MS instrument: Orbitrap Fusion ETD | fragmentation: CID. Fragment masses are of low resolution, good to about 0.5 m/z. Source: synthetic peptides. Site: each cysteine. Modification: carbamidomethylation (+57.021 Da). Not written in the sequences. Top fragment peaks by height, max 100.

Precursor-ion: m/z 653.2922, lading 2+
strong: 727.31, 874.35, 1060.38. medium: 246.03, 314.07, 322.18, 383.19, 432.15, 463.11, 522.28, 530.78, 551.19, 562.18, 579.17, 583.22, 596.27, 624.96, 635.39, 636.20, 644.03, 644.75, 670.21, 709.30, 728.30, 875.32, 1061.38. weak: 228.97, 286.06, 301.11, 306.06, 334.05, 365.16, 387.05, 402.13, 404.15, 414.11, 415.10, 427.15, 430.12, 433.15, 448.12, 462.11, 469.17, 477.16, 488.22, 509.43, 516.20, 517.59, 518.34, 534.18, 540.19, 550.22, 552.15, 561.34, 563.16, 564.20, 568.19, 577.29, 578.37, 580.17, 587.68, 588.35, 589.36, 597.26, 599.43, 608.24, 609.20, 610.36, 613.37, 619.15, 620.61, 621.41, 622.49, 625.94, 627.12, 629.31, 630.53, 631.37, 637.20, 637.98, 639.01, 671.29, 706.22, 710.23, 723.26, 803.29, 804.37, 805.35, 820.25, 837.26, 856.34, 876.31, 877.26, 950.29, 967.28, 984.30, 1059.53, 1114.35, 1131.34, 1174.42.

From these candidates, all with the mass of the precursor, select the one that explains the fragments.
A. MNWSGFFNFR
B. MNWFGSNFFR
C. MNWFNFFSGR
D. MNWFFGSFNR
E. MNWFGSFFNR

B

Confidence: firm, 99%
What each peak is:
| m/z | ion |
|---|---|
| 228.97 | b2-NH3 |
| 246.03 | b2 |
| 322.18 | y2 |
| 404.15 | a3 |
| 414.11 | b3-H2O |
| 415.10 | b3-NH3 |
| 432.15 | b3 |
| 433.15 | b3 isotope |
| 469.17 | y3 |
| 530.78 | y8++ |
| 551.19 | a4 |
| 562.18 | b4-NH3 |
| 563.16 | b4-NH3 isotope |
| 579.17 | b4 |
| 580.17 | b4 isotope |
| 583.22 | y4 |
| 608.24 | a5 |
| 619.15 | b5-NH3 |
| 644.03 | parent-H2O++ |
| 670.21 | y5 |
| 671.29 | y5 isotope |
| 706.22 | b6-NH3 |
| 709.30 | y6-H2O |
| 723.26 | b6 |
| 727.31 | y6 |
| 728.30 | y6 isotope |
| 820.25 | b7-NH3 |
| 837.26 | b7 |
| 856.34 | y7-H2O |
| 874.35 | y7 |
| 875.32 | y7 isotope |
| 967.28 | b8-NH3 |
| 984.30 | b8 |
| 1060.38 | y8 |
| 1061.38 | y8 isotope |
| 1114.35 | b9-NH3 |
| 1131.34 | b9 |
| 1174.42 | y9 |